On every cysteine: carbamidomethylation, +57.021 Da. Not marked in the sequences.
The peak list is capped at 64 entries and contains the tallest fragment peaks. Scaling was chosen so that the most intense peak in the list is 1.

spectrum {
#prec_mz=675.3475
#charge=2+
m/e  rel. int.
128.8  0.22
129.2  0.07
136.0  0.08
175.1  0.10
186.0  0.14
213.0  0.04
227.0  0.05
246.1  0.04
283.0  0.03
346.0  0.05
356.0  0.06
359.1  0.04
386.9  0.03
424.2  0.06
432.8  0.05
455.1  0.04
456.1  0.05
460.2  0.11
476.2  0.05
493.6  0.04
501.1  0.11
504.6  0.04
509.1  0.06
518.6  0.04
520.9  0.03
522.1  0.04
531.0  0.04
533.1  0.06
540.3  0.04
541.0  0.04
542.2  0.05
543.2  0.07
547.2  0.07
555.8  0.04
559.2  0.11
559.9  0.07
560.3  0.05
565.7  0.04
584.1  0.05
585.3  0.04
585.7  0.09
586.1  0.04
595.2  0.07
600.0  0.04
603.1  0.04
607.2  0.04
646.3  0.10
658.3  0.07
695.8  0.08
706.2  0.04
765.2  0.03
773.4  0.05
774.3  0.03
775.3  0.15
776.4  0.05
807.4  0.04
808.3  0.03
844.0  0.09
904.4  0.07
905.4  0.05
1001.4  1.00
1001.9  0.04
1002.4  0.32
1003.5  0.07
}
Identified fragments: y1+ = 175.1 | y4+ = 476.2 | y9++ = 501.1 | y6+ = 646.3 | y7+ = 775.3 | y7+ M+1 = 776.4 | y8+ = 904.4 | y9+ = 1001.4
Ranked matches:
1) YGKPEEVAGMIR - 0.99
PTMs: none | Molecular formula: C59H96N16O18S | Calculated monoisotopic mass: 1348.6809 Da | Intensity explained: 32% | Bonds covered: 6 of 11 | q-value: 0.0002 | Taxon: Trichodesmium erythraeum | Neutral mass: 1348.680 Da

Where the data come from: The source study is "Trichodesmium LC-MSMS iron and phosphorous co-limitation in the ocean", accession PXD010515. The sample derives from Trichodesmium erythraeum IMS101. Conditions of this sample: strain: IMS101. The digesting enzyme was trypsin. The spectra were recorded on Orbitrap Fusion. Expect fragment mass errors of up to 0.5 m/z.